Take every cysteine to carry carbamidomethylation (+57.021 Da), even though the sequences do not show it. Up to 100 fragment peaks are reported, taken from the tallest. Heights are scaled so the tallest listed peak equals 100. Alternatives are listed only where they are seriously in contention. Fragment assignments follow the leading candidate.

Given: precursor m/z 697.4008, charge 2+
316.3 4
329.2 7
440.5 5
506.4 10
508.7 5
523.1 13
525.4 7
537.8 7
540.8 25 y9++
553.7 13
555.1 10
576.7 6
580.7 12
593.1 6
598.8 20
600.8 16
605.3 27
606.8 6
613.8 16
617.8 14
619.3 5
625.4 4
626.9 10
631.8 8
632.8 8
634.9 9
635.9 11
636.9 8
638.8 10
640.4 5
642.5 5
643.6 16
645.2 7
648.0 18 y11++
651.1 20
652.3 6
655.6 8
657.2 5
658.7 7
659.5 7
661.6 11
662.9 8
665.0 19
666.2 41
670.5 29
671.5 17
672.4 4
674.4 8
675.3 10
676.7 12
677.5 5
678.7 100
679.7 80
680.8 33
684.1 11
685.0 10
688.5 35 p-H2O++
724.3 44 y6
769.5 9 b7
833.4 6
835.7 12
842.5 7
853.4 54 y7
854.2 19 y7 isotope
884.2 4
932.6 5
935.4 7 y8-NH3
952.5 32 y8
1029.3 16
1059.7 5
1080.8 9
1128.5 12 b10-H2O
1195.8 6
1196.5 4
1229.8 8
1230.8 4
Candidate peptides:
#1 VVDKVEVTIYTK (confidence 99%)
Mods: none; Formula: C64H108N14O20; Calculated mass: 1392.7864 Da; Precursor mass error: +0.4 ppm; Backbone bonds with an ion: 6 of 11; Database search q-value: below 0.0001; Measured neutral mass: 1392.787 Da; Order not fixed by the main ion series: V2-D3, T8-K12

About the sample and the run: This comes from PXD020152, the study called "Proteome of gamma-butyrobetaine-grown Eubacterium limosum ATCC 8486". Origin (species): Eubacterium limosum. Conditions of this sample: strain: ATCC 8486; genome: CP019962.1; material: cells; treatment: gamma-butyrobetaine as growth substrate; dose: 50 mM; medium: defined anaerobic low salt medium. Proteolysis was carried out with trypsin. The instrument used was Orbitrap Fusion. MS2 resolution: low (0.5 m/z tolerance).